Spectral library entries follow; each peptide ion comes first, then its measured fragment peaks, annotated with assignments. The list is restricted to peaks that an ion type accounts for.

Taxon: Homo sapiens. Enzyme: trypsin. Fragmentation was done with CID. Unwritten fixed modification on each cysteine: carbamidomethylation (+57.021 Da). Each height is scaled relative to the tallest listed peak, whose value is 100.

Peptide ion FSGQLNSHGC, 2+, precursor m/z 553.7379
120.081 100 [Imm-F]; 133.043 6 [Imm-C(cam)]; 207.112 16 [a2]; 235.107 16 [b2]; 273.120 11 [int. SGQ]; 373.128 27 [y3]; 392.190 9 [a4]; 399.178 11 [y7-18^2]; 420.189 18 [b4]; 460.160 11 [y4]
544.732 20 [precursor-18^2]; 574.201 20 [y5]; 687.282 8 [y6]; 716.340 9 [b7-18]; 871.407 5 [b8]; 872.370 12 [y8]; 928.425 9 [b9]; 959.399 13 [y9]
How sure: very high